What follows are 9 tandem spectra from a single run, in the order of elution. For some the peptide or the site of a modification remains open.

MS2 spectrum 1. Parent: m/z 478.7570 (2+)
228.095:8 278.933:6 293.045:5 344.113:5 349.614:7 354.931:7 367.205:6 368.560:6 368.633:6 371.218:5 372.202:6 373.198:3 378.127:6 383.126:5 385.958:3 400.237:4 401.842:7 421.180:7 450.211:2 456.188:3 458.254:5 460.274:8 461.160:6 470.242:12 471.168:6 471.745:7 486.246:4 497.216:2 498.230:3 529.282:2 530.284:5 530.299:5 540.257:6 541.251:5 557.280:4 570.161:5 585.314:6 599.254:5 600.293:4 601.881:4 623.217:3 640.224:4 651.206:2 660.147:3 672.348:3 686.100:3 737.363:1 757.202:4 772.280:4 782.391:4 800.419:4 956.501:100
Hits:
1) RQSNAPQR, 0.90
From protein: Chaperone protein DnaJ (dnaJ, P22305) | Measured neutral mass: 955.499 Da
Peak identities:
400.24  y3
585.31  y5
672.35  y6
372.20  b3
486.25  b4
557.28  b5
782.39  b7
540.26  b5-NH3
458.25  a4
470.24  precursor-NH3++

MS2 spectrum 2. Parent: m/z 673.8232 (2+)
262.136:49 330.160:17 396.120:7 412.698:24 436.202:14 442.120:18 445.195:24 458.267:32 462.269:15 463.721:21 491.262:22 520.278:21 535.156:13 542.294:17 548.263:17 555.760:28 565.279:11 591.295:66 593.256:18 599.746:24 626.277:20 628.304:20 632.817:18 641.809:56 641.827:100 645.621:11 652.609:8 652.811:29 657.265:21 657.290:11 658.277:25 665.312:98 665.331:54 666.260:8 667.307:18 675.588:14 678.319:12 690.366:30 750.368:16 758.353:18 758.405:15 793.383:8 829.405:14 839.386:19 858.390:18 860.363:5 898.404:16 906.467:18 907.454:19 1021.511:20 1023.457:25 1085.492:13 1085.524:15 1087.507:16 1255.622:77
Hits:
1) M[Oxidation]RHSEVTLDDK, 0.90
From protein: 2-oxoacid ferredoxin oxidoreductase Vor (vor, A0A0H3CCR2) | Measured neutral mass: 1345.632 Da
Peak identities:
262.14  y2
591.30  y5
690.37  y6
657.27  b5
1085.49  b9
793.38  b7-CH4SO
839.39  b7-H2O
906.47  b8-CH4SO
665.31  precursor-NH3++
330.16  int. EVT

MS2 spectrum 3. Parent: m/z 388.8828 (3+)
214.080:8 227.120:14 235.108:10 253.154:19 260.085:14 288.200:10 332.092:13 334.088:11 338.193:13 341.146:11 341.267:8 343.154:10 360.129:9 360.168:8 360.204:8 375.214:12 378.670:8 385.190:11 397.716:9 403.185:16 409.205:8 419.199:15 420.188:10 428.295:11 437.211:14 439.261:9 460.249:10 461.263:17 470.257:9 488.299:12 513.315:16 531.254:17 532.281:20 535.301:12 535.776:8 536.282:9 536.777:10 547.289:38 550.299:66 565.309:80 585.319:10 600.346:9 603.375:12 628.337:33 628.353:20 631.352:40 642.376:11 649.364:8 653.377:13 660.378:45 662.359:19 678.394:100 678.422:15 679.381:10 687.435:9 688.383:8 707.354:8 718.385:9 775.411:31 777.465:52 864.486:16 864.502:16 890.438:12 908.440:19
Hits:
1) KDGSVIRFDK, 0.95
From protein: Large ribosomal subunit protein uL14 (rplN, B8H4E4) | Measured neutral mass: 1163.627 Da
Peak identities:
409.21  y3
565.31  y4
678.39  y5
777.47  y6
864.49  y7
461.26  y8++
600.35  b6
547.29  y4-H2O
660.38  y5-H2O

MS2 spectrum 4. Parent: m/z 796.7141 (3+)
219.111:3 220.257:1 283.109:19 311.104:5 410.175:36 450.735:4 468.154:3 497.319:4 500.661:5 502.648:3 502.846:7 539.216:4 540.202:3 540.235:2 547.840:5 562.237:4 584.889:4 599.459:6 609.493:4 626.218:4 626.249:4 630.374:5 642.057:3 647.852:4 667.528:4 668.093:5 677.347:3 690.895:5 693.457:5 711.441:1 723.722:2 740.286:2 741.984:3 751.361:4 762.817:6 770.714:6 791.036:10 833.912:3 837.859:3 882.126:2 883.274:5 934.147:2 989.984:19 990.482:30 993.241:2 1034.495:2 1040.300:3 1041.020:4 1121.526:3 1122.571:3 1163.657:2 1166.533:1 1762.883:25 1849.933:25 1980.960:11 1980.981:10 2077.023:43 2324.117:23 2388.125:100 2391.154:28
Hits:
1) M[Oxidation]YVESPNEEAPRPVQNQLDR, 0.60
Measured neutral mass: 2387.120 Da
Peak identities:
1762.88  y15
1849.93  y16
989.98  y17++
311.10  b2
410.18  b3
539.22  b4
626.25  b5
283.11  a2
791.04  precursor-NH3+++
2388.13  precursor
990.48  y17++ iso1

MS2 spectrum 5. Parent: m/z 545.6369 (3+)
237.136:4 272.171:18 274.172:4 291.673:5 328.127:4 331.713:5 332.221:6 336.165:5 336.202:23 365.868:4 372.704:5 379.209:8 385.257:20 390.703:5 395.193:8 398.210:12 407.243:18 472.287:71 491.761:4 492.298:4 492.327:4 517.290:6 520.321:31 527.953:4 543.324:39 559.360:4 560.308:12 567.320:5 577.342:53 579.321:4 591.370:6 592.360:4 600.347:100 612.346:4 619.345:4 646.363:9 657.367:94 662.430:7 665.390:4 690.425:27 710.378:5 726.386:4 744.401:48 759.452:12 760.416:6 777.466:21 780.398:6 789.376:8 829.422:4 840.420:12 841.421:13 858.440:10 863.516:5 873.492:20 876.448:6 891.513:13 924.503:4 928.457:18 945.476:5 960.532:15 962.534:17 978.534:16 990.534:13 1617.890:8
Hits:
1) VVHAIGLSNSGGASIPR, 0.99
From protein: Membrane spanning protein (CCNA_00312, A0A0H3C508) | Measured neutral mass: 1633.889 Da
Peak identities:
272.17  y2
385.26  y3
472.29  y4
543.32  y5
600.35  y6
657.37  y7
744.40  y8
372.70  y8++
858.44  y9
945.48  y10
336.20  b3
407.24  b4
520.32  b5
577.34  b6
690.43  b7
777.47  b8
891.51  b9
978.53  b10
291.67  y6-H2O++
726.39  y8-H2O
840.42  y9-H2O
841.42  y9-NH3
928.46  y10-NH3
710.38  y15-NH3++
759.45  b8-H2O
873.49  b9-H2O
960.53  b10-H2O
492.33  a5
662.43  a7
237.14  int. VH
379.21  int. HAIG

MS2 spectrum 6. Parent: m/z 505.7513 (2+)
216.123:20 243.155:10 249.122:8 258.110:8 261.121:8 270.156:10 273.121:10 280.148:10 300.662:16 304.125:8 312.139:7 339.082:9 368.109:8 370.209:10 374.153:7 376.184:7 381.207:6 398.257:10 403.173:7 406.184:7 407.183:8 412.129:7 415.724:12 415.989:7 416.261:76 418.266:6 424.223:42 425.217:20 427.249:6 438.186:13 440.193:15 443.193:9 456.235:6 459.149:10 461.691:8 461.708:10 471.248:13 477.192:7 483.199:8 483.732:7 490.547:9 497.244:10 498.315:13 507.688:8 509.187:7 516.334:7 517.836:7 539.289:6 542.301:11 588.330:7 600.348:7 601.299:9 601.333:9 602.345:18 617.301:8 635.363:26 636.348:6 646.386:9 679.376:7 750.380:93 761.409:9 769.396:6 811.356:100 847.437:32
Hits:
1) YPDEFIAR, 0.90
From protein: S-adenosylmethionine-dependent methyltransferase related protein (flmE, A0A0H3CB26) | Measured neutral mass: 1009.488 Da
Peak identities:
635.36  y5
750.38  y6
847.44  y7
424.22  y7++
261.12  b2
497.24  precursor-NH3++

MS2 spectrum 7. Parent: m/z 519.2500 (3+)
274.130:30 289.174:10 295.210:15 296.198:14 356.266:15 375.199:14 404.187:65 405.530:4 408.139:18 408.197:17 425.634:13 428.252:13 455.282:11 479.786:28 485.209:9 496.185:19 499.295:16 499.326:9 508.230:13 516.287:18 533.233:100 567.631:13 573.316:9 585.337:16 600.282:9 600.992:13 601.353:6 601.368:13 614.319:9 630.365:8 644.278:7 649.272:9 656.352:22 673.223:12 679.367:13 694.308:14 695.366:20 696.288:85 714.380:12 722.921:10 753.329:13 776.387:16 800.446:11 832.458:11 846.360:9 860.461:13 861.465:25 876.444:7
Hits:
1) KALDVEGFYEDGGR, 0.90
From protein: Bifunctional uridylyltransferase/uridylyl-removing enzyme (glnD, B8GWX0) | Measured neutral mass: 1554.728 Da
Peak identities:
404.19  y4
533.23  y5
696.29  y6
428.25  b4
656.35  b6
860.46  b8
295.21  b3-H2O
296.20  b3-NH3
695.37  b7-H2O
832.46  a8
408.14  int. YED

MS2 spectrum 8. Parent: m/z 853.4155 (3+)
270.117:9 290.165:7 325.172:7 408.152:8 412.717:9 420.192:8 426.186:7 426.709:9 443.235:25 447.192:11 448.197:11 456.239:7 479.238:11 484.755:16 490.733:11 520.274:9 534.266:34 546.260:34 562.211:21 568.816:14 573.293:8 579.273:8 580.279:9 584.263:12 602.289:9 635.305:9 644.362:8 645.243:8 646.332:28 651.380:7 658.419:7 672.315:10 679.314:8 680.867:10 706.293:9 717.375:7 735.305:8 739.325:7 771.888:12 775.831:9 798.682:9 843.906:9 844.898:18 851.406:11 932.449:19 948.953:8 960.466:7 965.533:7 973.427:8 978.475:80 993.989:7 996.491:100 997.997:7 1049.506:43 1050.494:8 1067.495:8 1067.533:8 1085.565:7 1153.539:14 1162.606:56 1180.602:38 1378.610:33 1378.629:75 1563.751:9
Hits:
1) QAAAHEFIQALPEGYDTAVGEGGAR, 0.90
From protein: Phospholipid-lipopolysaccharide ABC transporter (CCNA_00307, A0A0H3C504) | Measured neutral mass: 2557.225 Da
Peak identities:
546.26  y6
932.45  y10
1378.63  y14
479.24  b5
996.49  b9
1067.53  b10
534.27  b10++
1180.60  b11
851.41  b8-NH3
978.48  b9-H2O
1049.51  b10-H2O
1050.49  b10-NH3
1162.61  b11-H2O
948.95  b18-NH3++
998.00  b19-H2O++
447.19  int. PEGY

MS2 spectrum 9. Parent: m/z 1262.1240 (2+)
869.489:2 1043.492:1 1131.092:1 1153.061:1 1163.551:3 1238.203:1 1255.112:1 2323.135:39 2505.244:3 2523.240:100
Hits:
1) VTPPASM[Oxidation]NDLPALTDDTPVQTAPR, 0.60
Measured neutral mass: 2522.233 Da
Peak identities:
869.49  y8
2323.14  y22
1153.06  y22-H2O++
2523.24  precursor

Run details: Derived from Caulobacter vibrioides NA1000. Conditions of this sample: strain: NA1000; material: whole cells. The proteins had been digested by trypsin. The instrument in this experiment was timsTOF Pro.